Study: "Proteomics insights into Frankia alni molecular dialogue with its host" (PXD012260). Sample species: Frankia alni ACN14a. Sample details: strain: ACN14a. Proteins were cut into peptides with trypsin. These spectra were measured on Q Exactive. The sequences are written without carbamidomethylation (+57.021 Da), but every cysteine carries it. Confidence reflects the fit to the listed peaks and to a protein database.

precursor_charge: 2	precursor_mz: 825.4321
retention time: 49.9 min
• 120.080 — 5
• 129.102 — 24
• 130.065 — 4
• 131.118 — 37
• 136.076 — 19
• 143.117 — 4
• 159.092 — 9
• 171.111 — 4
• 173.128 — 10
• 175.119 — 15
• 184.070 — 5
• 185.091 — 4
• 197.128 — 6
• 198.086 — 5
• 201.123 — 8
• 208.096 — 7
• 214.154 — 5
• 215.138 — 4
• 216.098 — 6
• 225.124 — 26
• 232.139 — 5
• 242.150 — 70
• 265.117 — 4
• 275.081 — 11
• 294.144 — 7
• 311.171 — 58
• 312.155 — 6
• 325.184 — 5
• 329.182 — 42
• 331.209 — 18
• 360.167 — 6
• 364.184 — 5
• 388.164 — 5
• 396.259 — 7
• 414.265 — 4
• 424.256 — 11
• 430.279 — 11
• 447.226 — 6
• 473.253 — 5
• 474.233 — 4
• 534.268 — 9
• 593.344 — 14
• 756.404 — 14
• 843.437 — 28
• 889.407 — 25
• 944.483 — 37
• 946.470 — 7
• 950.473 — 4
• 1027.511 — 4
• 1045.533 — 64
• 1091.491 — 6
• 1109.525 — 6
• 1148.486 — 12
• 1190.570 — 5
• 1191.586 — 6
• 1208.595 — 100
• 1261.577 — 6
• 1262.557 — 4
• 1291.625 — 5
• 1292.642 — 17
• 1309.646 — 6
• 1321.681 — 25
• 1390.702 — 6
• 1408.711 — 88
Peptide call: LQSIYTTSYYVGRV (0.99)
PTMs: none
Explained intensity: 68%
Protein's organism: Frankia alni
Observed mass: 1648.850 Da
Annotation:
* 136.08 = Y immonium
* 173.13 = SI-CO internal
* 198.09 = QS-H2O internal
* 201.12 = SI internal
* 214.15 = a2
* 216.10 = QS internal
* 225.12 = b2-NH3
* 242.15 = b2
* 265.12 = YT internal
* 311.17 = b3-H2O
* 312.16 = b3-NH3
* 329.18 = b3
* 331.21 = y3
* 364.18 = SIY internal
* 424.26 = b4-H2O
* 430.28 = y4
* 593.34 = y5
* 756.40 = y6
* 843.44 = y7
* 944.48 = y8
* 1045.53 = y9
* 1208.60 = y10
* 1321.68 = y11
* 1390.70 = y12-H2O
* 1408.71 = y12